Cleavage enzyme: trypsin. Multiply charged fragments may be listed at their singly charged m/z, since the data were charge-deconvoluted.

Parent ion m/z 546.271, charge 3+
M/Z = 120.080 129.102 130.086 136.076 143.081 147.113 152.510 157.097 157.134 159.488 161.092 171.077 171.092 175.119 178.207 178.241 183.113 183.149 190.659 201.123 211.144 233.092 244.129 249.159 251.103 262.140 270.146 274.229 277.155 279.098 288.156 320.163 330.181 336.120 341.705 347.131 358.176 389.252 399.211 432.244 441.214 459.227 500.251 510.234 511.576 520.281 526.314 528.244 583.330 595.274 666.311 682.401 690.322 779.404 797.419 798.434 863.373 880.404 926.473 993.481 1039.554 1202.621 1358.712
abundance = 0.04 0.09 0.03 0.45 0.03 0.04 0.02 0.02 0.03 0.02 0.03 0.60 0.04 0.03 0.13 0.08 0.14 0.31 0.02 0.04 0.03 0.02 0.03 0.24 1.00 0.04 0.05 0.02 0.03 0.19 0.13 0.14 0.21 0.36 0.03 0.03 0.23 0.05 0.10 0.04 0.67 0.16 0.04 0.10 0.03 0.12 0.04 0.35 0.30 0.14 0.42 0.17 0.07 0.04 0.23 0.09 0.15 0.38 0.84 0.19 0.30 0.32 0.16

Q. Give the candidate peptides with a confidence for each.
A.
  DYGVYLEDVGHTLR (99%)

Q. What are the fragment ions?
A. 175.119 = y1; 389.252 = y3; 526.314 = y4; 583.330 = y5; 682.401 = y6; 341.705 = y6(2+); 926.473 = y8; 1039.554 = y9; 520.281 = y9(2+); 1202.621 = y10; 1358.712 = y12; 279.098 = b2; 336.120 = b3; 251.103 = a2; 129.102 = internal-GV-CO; 157.097 = internal-GV; 249.159 = internal-YL-CO; 277.155 = internal-YL; 320.163 = internal-YGV; 136.076 = Y immonium

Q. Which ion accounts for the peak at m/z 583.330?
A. m/z 583.330 is labelled y5, which refers to the last 5 residues (GHTLR), charge 1+.

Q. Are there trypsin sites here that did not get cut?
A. None.

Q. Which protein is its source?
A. thioredoxin-dependent peroxiredoxin (LOC118268238, A0A2H1W9G5, Spodoptera frugiperda), residues 161 to 174; number of other genes with the same peptide: 1.

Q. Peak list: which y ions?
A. y1, y3, y4, y5, y6, y8, y9, y10 and y12.